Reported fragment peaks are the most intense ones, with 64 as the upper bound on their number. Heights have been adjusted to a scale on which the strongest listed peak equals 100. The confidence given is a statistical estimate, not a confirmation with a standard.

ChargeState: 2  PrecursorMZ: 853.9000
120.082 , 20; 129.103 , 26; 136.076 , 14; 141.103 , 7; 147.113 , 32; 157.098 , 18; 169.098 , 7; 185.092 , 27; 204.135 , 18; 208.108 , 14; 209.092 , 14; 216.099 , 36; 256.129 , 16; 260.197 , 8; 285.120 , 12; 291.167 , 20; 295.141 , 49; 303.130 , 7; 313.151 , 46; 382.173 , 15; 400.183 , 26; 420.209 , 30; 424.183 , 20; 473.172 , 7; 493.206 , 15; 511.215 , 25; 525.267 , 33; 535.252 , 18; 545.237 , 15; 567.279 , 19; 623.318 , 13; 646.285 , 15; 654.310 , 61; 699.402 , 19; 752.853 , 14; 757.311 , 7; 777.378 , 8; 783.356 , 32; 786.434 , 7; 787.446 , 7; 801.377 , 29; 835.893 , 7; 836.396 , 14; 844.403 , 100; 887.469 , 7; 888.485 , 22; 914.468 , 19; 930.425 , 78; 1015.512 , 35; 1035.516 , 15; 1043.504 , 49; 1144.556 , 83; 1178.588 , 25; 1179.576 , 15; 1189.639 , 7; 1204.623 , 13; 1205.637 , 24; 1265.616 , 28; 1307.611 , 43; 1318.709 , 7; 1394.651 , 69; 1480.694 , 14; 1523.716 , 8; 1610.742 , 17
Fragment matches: 147.113 (y1 +K), 420.209 (y4 +SGE), 567.279 (y5 +F), 654.310 (y6 +S), 783.356 (y7 +E), 930.425 (y8 +F), 1043.504 (y9 +L), 1144.556 (y10 +T), 1307.611 (y11 +Y), 1394.651 (y12 +S), 185.092 (b2 +PS), 313.151 (b3 +Q), 400.183 (b4 +S), 777.378 (b7 +YTL), 129.103 (y1-H2O), 752.853 (y13-H2O^2+), 295.141 (b3-H2O), 382.173 (b4-H2O), 545.237 (b5-H2O), 646.285 (b6-H2O), 157.098 (a2), 216.099 (internal-SQ), 285.120 (internal-SQS-H2O), 303.130 (internal-SQS), 120.082 (imm. F), 136.076 (imm. Y)
Suggested sequence: PSQSYTLFESFSGEK - 99%
Molecular formula: C77H111N17O27 | Monoisotopic mass: 1705.7835 Da | Protein: Oncostatin-M-specific receptor subunit beta (OSMR, Q99650) | Position in protein: 271-285 | Order taken from the database: P1-S2, S12-E14
Further peaks fit a co-eluting peptide: APSMLGLM(ox)TSPENVLK/2 at m/z 852.44, with 169.098 (b2), 256.129 (b3), 260.197 (y2), 699.402 (y6), 786.434 (y7), 1204.623 (y11)

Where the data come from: Origin (species): Homo sapiens. Peptide fragmentation: HCD.